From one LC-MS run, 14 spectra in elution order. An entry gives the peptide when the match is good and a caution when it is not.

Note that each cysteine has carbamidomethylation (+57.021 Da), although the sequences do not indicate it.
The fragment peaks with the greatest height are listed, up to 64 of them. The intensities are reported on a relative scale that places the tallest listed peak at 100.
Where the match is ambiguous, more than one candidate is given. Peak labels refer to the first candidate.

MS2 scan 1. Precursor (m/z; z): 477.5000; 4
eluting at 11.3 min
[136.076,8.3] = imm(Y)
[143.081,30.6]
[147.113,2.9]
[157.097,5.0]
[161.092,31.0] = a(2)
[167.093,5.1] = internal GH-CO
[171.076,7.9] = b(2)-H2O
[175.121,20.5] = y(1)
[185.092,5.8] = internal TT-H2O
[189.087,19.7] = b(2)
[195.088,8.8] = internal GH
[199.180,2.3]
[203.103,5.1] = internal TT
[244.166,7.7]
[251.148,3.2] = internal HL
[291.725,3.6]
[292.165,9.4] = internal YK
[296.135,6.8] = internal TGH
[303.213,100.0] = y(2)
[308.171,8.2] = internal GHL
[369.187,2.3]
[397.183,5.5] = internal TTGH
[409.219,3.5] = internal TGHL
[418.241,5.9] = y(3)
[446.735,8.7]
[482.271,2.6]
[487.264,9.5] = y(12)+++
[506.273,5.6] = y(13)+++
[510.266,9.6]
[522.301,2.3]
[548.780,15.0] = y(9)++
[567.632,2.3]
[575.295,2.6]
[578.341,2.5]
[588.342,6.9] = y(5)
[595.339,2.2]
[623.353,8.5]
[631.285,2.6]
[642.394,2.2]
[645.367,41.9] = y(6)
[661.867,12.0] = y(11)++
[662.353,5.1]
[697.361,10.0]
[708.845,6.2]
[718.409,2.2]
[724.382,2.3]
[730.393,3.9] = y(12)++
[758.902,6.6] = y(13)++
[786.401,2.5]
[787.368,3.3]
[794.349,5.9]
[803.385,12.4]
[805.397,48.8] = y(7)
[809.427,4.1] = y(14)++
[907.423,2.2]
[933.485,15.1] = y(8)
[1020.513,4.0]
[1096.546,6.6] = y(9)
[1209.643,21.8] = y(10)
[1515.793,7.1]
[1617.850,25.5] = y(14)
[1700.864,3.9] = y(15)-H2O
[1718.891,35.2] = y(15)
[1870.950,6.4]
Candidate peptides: {"STTTGHLIYKCGGIDKR": "99%"}
Elemental formula: C81H135N25O26S
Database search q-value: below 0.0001

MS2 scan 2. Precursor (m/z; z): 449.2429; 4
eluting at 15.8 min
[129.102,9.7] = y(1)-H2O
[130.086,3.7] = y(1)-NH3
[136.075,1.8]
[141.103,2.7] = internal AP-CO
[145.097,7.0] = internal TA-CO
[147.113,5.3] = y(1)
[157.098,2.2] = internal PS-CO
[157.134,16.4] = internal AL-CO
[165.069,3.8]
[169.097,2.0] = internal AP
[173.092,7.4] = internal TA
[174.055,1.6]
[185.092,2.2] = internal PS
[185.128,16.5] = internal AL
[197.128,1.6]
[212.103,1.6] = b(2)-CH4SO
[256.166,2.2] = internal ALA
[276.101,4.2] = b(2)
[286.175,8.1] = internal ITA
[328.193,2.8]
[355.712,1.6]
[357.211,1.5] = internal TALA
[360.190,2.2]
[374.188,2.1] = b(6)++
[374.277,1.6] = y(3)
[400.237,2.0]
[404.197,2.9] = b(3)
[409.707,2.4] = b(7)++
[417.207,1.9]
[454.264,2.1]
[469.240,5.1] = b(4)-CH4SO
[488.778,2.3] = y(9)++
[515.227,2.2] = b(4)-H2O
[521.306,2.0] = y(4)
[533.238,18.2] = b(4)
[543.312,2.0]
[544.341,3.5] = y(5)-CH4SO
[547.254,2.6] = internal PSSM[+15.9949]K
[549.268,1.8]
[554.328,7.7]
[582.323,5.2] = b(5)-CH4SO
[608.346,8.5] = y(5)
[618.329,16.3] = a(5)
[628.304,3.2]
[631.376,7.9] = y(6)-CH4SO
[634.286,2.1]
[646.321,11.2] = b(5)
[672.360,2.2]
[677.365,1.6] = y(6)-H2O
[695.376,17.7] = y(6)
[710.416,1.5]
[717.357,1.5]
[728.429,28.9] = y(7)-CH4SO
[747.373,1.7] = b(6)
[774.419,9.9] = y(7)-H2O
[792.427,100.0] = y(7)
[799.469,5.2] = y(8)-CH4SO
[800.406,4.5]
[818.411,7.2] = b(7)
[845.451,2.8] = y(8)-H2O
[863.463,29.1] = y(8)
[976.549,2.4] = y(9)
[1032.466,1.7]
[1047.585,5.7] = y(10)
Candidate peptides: {"M[+15.9949]QKEITALAPSSM[+15.9949]KVK": "99%"}
Elemental formula: C76H136N20O25S2
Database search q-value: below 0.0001

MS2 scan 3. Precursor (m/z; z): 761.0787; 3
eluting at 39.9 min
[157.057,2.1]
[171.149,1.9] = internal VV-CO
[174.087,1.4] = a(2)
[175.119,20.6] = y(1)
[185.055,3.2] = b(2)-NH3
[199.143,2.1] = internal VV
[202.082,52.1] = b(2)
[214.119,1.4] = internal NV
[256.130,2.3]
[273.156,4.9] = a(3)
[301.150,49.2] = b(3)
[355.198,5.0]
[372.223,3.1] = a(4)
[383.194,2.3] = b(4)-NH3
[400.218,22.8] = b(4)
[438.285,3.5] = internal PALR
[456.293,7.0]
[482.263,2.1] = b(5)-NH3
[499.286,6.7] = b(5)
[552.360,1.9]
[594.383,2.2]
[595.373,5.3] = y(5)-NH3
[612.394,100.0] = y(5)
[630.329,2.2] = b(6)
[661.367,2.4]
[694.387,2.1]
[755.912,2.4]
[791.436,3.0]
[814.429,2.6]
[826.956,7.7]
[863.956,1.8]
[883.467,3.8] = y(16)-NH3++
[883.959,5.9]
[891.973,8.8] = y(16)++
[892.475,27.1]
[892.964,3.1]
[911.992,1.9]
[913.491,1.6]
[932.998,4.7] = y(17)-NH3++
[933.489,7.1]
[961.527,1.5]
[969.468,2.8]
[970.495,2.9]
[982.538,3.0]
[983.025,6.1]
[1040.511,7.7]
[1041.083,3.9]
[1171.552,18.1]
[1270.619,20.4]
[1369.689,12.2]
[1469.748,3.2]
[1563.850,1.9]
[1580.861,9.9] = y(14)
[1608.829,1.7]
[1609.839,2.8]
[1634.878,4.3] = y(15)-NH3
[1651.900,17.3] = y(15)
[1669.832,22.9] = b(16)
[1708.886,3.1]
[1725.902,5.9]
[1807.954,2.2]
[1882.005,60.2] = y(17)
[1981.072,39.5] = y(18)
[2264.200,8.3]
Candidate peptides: {"SNVVVMAATNRPNSIDPALRR": "90%"}
Elemental formula: C95H165N33O30S
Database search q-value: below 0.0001

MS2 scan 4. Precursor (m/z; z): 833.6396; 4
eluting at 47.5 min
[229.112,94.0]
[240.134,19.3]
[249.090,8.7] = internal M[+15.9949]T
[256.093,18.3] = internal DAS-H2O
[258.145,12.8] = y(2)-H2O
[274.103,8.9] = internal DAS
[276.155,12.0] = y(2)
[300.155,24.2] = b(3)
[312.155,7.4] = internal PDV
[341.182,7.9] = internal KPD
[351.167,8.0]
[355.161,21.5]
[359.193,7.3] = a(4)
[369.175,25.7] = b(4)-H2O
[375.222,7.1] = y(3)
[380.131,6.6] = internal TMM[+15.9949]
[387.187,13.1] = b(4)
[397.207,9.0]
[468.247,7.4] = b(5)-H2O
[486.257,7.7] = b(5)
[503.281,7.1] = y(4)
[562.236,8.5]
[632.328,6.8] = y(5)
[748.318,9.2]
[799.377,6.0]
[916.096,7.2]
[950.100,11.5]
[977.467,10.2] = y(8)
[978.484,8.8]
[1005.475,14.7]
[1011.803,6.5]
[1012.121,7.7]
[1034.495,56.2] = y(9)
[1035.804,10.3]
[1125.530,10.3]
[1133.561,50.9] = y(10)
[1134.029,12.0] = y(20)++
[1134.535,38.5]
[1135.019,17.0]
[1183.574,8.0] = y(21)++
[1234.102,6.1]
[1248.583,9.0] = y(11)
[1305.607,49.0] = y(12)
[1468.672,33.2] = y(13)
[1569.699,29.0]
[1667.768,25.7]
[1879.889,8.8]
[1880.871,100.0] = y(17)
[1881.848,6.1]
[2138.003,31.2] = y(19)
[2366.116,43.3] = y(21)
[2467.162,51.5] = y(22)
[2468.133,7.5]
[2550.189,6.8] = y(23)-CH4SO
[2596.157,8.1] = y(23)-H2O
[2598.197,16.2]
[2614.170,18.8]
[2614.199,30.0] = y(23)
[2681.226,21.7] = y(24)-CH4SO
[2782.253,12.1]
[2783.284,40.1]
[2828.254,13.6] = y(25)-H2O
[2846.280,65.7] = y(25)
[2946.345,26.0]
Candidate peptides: {"IDASVTMM[+15.9949]TVEEKPDVTYGDVGGCKEQVEK": "60%", "IDASVTM[+15.9949]MTVEEKPDVTYGDVGGCKEQVEK": "40%"}
Too few site-determining ions to place the modification firmly.

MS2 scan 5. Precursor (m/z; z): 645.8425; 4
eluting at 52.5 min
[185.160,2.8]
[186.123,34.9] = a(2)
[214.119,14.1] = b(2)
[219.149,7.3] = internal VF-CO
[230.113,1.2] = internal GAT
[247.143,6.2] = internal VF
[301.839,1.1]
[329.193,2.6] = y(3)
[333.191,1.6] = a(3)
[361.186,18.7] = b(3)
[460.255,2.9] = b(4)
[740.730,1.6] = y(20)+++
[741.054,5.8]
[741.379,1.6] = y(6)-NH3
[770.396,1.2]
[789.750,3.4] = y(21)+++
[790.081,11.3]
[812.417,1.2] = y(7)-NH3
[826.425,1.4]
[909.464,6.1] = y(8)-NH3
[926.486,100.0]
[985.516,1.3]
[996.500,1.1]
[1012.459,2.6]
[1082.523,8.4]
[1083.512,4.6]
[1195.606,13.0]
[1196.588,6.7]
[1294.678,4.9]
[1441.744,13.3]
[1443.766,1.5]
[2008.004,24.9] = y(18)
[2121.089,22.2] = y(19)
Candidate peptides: {"NVFVIGATNRPEQLDPALCRPGR": "90%"}
Elemental formula: C111H182N36O33S
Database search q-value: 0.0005

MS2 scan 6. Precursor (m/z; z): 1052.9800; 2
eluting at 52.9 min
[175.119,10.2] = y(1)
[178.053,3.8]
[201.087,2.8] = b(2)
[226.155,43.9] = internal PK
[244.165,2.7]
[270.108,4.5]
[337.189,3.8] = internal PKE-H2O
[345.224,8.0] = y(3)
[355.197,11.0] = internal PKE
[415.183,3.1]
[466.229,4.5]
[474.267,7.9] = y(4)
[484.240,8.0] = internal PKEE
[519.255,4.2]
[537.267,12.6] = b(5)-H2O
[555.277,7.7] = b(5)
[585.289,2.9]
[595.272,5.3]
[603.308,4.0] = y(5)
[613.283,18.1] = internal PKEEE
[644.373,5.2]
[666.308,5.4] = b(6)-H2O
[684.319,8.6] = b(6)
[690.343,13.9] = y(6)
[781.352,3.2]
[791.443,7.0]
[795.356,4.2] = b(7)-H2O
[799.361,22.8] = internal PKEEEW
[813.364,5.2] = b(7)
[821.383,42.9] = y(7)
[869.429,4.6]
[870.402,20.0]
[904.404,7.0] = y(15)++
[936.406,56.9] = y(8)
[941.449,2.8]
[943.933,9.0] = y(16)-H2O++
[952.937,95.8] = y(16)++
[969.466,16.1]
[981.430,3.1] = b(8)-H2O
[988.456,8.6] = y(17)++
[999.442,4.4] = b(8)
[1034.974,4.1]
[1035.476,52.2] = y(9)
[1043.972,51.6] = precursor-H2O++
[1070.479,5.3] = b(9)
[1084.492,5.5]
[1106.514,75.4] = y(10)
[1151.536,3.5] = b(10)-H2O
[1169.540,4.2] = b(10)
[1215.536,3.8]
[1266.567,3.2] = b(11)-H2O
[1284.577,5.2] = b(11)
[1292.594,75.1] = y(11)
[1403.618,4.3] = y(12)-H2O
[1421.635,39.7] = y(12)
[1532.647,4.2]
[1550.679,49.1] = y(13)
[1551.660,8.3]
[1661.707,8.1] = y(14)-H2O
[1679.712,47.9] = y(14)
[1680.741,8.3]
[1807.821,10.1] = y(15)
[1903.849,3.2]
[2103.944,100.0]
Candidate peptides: {"EAPKEEEWAVDMSEEAVR": "99%"}
Elemental formula: C89H137N23O34S
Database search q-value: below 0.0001

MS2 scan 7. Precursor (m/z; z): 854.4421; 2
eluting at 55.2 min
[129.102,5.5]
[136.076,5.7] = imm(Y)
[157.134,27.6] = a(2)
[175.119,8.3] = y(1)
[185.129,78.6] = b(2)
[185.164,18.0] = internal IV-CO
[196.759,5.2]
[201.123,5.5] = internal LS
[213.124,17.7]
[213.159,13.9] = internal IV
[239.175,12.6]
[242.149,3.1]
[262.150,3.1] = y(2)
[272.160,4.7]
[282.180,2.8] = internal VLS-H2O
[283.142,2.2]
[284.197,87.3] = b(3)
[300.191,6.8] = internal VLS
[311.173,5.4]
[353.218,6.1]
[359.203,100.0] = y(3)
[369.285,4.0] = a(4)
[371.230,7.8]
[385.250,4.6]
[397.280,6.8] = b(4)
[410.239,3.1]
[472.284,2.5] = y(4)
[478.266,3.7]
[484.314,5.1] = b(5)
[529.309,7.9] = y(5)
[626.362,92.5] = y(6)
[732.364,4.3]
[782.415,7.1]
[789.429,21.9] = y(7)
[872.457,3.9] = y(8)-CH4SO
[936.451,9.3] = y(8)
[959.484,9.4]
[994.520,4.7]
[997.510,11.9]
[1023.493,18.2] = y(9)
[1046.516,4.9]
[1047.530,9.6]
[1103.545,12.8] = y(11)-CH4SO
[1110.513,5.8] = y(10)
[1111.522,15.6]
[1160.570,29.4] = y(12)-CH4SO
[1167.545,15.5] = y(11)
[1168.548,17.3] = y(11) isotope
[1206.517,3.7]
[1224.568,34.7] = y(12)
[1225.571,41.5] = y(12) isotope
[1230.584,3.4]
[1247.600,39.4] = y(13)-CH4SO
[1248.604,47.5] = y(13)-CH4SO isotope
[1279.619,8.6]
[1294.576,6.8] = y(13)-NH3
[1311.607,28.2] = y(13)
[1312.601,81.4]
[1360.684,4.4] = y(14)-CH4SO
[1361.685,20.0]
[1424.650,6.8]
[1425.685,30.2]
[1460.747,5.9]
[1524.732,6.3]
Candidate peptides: {"AIVLSGGSSM[+15.9949]YPGLPSR": "99%"}
Elemental formula: C74H122N20O24S
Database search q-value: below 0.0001

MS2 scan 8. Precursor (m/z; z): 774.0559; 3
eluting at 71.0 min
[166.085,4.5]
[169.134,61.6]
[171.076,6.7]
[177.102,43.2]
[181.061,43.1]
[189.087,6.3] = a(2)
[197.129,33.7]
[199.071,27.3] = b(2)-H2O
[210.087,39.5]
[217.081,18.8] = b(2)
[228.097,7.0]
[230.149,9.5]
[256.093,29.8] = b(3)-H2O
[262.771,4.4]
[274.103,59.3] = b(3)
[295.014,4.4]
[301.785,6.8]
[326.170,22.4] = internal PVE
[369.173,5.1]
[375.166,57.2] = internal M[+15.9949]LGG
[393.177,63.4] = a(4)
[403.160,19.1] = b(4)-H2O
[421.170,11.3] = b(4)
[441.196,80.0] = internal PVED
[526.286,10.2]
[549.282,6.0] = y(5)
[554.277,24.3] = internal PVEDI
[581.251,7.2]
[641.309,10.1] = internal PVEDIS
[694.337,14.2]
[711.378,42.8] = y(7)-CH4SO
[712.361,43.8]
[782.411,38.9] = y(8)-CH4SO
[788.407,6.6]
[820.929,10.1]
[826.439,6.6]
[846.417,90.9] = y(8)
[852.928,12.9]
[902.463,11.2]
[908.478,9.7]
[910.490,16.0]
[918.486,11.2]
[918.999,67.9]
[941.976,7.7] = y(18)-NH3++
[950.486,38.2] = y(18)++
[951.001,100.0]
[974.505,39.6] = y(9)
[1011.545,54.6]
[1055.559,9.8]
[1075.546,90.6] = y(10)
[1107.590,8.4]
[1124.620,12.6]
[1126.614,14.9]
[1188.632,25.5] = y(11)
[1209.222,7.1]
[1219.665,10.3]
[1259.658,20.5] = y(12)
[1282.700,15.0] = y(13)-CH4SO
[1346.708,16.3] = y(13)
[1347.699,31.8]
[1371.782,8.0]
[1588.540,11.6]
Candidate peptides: {"ESGFPVEDISAITKAPEM[+15.9949]LGGR": "90%"}
Elemental formula: C100H162N26O35S
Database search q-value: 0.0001

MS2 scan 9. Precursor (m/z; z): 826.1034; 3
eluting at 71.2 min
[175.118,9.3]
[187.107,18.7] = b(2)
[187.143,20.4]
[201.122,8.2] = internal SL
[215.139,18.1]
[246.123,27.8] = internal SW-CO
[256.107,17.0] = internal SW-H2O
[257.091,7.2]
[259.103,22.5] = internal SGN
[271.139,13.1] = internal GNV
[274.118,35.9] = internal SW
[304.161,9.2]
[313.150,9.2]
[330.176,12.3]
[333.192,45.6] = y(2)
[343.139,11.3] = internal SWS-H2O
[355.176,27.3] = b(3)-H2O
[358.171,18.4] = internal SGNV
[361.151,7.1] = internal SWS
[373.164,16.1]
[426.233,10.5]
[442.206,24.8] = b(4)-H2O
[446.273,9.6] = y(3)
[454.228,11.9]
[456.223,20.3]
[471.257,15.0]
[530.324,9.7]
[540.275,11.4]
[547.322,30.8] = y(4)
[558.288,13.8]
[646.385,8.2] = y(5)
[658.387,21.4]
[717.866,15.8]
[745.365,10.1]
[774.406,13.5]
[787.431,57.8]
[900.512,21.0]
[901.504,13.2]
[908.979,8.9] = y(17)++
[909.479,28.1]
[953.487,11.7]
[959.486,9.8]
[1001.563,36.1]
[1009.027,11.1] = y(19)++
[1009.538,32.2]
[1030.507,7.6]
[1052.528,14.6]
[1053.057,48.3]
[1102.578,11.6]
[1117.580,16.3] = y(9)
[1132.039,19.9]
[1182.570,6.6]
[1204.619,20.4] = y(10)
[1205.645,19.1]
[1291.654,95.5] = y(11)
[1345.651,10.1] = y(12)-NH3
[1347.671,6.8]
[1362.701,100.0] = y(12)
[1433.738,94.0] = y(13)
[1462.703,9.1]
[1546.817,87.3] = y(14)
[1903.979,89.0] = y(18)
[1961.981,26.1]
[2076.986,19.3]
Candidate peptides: {"VSWSLSGNVLAASSDNNKVTLWK": "99%"}
Elemental formula: C110H174N30O35
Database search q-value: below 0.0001
Probably mixed in: LTGQDGPAFKDDETTIEQLIER (3+, m/z 826.08): y(1) 175.118, b(2) 215.139, y(2) 304.161, y(4) 530.324, y(5) 658.387, y(6) 787.431, y(7) 900.512, y(8) 1001.563, y(17) 1961.981

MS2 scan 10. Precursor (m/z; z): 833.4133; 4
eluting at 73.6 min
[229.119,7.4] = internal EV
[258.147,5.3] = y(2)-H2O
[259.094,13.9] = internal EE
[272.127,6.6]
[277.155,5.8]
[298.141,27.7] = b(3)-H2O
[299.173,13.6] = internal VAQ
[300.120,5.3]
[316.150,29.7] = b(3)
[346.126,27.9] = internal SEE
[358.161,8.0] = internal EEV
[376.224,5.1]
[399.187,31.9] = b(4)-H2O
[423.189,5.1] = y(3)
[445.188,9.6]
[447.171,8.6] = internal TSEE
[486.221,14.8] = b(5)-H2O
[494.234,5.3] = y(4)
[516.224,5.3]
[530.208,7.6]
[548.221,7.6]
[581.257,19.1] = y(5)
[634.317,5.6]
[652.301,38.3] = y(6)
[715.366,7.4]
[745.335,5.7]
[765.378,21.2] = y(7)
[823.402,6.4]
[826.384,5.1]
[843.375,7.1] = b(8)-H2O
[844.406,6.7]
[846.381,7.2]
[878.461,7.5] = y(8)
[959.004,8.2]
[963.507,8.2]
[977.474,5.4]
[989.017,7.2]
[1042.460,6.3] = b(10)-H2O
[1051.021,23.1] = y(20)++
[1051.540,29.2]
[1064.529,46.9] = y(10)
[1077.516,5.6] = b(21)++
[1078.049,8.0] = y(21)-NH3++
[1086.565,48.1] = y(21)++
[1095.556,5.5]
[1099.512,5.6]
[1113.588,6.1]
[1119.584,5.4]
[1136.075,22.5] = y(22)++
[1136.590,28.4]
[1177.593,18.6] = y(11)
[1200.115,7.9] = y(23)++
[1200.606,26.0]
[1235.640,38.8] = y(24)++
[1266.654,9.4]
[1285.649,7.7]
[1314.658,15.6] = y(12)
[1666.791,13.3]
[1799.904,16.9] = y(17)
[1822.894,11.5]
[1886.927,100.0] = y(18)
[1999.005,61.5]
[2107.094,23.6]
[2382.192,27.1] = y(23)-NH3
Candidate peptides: {"DVTTSEEVAQVATISANGDKHIGELIASAM[+15.9949]EK": "99%"}
Elemental formula: C139H232N38O54S
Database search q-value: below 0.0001

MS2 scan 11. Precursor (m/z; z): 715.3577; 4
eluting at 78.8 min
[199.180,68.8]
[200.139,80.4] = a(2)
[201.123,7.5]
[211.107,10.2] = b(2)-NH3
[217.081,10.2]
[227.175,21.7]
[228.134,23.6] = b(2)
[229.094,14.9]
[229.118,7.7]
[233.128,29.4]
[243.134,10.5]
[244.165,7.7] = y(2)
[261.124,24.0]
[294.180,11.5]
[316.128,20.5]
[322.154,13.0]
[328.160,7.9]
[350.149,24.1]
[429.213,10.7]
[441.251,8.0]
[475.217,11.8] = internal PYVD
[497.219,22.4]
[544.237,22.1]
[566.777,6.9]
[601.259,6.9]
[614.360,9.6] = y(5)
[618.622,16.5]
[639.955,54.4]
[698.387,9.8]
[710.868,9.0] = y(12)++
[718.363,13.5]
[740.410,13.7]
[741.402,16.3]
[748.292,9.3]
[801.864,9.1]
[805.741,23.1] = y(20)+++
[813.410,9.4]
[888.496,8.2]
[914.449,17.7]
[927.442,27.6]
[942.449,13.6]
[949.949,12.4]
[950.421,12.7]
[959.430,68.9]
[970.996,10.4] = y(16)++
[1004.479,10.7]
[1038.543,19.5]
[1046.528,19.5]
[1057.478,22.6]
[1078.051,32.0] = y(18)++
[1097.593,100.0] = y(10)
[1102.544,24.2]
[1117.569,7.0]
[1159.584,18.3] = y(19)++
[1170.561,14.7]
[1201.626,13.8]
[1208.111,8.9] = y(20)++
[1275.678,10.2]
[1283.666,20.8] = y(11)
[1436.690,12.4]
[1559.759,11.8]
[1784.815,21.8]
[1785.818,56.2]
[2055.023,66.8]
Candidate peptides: {"NLDTPYVDLYLMHWPASLDKQNPK": "90%"}
Elemental formula: C131H196N32O38S
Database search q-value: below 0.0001

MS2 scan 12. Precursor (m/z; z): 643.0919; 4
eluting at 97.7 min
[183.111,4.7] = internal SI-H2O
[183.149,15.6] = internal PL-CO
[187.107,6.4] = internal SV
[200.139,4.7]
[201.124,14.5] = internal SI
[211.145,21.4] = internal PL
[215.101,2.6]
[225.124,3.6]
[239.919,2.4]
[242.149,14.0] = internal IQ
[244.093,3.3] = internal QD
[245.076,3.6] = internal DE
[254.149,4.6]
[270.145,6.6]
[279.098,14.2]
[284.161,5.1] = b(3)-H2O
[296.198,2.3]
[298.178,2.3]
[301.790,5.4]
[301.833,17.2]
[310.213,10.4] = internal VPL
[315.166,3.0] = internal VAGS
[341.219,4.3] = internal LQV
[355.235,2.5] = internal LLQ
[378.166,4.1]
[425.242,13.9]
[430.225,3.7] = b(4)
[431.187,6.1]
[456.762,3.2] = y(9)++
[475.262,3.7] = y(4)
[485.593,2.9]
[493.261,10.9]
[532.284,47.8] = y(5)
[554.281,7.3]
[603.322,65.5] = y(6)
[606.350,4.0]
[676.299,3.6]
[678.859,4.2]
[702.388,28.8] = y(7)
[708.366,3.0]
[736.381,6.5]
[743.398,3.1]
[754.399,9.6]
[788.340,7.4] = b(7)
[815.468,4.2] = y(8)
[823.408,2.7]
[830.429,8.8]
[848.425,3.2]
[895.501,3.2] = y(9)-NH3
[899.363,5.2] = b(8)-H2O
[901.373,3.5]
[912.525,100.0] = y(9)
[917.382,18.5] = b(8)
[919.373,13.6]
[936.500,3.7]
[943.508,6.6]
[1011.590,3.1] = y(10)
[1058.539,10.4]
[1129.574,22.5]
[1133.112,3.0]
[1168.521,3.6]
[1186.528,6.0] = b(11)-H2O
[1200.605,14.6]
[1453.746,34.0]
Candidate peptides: {"TSIQDQDELSSLLQVPLVAGSVNR": "90%"}
Elemental formula: C109H185N31O40
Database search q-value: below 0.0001

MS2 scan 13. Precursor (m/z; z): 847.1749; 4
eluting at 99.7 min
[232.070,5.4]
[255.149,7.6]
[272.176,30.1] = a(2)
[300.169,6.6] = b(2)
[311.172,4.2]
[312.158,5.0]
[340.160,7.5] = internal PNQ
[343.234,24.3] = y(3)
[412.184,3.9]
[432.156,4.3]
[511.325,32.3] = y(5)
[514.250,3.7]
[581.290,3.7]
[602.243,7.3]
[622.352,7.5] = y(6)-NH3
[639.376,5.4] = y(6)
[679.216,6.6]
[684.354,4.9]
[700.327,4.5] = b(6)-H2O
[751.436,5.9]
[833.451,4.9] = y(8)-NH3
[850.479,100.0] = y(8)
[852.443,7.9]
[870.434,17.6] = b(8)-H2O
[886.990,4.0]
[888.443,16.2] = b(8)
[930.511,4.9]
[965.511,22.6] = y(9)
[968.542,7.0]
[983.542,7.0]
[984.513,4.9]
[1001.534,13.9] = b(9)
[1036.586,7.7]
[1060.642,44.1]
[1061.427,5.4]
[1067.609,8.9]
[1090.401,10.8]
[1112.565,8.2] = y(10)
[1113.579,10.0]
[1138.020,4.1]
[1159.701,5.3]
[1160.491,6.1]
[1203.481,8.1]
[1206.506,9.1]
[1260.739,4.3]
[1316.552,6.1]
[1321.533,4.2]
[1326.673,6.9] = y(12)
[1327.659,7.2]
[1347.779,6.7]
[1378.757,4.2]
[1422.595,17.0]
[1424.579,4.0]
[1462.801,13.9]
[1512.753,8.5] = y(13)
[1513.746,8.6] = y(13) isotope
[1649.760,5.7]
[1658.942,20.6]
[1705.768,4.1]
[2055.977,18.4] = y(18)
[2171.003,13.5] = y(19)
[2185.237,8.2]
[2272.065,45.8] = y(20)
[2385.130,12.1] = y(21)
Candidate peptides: {"WISETTLGLITDGSVYHWDVFDPNQPAPVK": "90%"}
Elemental formula: C157H229N37O47
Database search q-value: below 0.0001

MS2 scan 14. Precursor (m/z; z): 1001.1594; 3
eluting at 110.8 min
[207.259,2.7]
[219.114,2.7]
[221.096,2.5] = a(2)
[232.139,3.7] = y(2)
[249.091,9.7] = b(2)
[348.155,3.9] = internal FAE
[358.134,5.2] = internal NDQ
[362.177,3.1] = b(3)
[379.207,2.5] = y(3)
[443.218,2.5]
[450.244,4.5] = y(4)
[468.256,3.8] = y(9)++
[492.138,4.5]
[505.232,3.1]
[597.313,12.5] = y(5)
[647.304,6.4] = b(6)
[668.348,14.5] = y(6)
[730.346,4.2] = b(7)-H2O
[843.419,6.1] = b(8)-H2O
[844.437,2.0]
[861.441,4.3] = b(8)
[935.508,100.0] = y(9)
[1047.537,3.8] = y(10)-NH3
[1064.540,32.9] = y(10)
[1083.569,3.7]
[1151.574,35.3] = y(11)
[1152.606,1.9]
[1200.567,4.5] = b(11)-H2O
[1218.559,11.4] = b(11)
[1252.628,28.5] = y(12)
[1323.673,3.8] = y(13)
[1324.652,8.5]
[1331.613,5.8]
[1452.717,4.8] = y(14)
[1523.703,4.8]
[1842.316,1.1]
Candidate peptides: {"M[+15.9949]TIGDITINDQLFAEATSEPGLAFAFGR": "99%"}
Elemental formula: C133H205N33O44S
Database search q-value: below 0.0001

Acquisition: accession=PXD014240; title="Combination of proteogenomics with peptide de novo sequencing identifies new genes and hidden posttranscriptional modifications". Source organism: Sordaria macrospora. Sample details: strain: R19027 (wild type); genotype: wild type; genome: PRJNA391581; material: mycelium; time: 7 days; medium: BMM liquid medium; method: trypsin digestion, pH 8. The protein sample was treated with trypsin for digestion.